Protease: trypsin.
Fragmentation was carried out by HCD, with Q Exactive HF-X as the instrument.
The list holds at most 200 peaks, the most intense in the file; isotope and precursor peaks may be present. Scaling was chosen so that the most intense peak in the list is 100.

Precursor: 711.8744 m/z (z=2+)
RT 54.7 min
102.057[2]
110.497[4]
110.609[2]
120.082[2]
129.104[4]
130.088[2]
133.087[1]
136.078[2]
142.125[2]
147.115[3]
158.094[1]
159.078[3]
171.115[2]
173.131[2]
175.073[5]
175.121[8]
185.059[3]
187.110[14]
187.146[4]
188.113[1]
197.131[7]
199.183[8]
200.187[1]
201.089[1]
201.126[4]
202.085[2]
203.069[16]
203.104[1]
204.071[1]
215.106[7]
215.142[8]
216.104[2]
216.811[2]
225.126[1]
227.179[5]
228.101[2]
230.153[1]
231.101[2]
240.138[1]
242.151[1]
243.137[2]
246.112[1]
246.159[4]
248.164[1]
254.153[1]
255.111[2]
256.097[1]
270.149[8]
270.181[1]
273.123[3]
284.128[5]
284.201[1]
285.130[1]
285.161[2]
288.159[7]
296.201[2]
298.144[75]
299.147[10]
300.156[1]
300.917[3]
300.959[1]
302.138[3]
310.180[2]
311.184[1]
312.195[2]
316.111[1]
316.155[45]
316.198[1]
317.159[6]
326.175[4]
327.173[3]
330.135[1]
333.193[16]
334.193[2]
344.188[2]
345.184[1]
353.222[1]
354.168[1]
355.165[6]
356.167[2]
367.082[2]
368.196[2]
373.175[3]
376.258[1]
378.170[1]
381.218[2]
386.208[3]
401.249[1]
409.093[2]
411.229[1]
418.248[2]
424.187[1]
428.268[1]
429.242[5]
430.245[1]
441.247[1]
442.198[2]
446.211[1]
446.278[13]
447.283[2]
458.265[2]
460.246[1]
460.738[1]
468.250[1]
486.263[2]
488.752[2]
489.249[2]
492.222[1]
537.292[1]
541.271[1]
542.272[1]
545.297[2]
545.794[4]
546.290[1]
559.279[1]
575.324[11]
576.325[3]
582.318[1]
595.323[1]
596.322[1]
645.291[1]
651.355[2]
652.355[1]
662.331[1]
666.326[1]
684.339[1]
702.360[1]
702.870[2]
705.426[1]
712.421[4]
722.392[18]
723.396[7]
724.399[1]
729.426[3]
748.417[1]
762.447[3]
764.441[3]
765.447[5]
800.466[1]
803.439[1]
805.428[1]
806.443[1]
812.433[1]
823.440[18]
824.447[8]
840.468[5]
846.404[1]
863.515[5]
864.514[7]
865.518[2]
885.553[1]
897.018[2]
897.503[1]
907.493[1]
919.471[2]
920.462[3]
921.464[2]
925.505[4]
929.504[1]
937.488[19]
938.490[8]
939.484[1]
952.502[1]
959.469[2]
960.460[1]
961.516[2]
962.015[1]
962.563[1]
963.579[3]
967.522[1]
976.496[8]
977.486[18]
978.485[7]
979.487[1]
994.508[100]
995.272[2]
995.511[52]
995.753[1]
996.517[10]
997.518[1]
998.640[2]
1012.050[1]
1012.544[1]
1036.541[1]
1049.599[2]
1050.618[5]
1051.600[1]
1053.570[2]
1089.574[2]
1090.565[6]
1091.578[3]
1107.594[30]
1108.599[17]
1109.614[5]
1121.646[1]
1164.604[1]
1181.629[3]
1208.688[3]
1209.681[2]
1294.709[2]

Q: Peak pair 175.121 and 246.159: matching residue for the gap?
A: Spacing 71.038 -> alanine (A), residue mass 71.037.

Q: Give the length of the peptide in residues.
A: Length: 13 residues.

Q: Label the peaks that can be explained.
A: y(9) = 994.51, b(3)-H2O = 298.14, y(9) M+1 = 995.51, b(3) = 316.16, y(10) = 1107.59, y(8) = 937.49, y(6) = 722.39, y(9)-NH3 = 977.49, y(7) = 823.44, y(10) M+1 = 1108.60, b(2) = 203.07, y(3) = 333.19, y(4) = 446.28, y(5) = 575.32, b(3)-H2O M+1 = 299.15, y(9) M+2 = 996.52, int. EI-CO = 215.14, y(7) M+1 = 824.45, int. LL-CO = 199.18, y(1) = 175.12, y(8) M+1 = 938.49, y(9)-H2O = 976.50, y(6) M+1 = 723.40, y(9)-NH3 M+1 = 978.49, a(3) = 288.16, b(3) M+1 = 317.16, y(10)-NH3 = 1090.57, b(4) = 429.24, int. LL = 227.18, a(2) = 175.07, int. SL = 201.13, y(2) = 246.16, b(2)-H2O = 185.06, y(8)-NH3 = 920.46, int. GNT = 273.12, y(5) M+1 = 576.33, y(10)-NH3 M+1 = 1091.58, int. LGNT = 386.21, int. SA = 159.08, imm F = 120.08, int. SL-CO = 173.13, int. LG = 171.12, imm E = 102.06, y(3) M+1 = 334.19, y(10)-H2O = 1089.57, int. EI = 243.14, y(4) M+1 = 447.28, y(10)-H2O²⁺ = 545.30, y(8)-NH3 M+1 = 921.46, int. GNT-H2O = 255.11, parent-H2O²⁺ = 702.87, b(5) = 486.26, int. LGN = 285.16, y(9)-NH3²⁺ = 489.25, y(9)-H2O²⁺ = 488.75, a(5) = 458.27, y(8)-H2O = 919.47, y(8)-H2O²⁺ = 460.25, y(6) M+2 = 724.40, b(5)-H2O = 468.25, y(8)-NH3²⁺ = 460.74, int. LL-CO M+1 = 200.19, y(7)-H2O = 805.43, int. EI-H2O = 225.13, b(4)-H2O = 411.23, y(9)-NH3 M+2 = 979.49, int. TFE = 378.17, int. LLG = 284.20, y(9) M+3 = 997.52, b(2) M+1 = 204.07, b(4) M+1 = 430.25, y(4)-H2O = 428.27, y(1)-NH3 = 158.09

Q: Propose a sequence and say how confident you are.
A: DSLLGNTFEISAR (99%)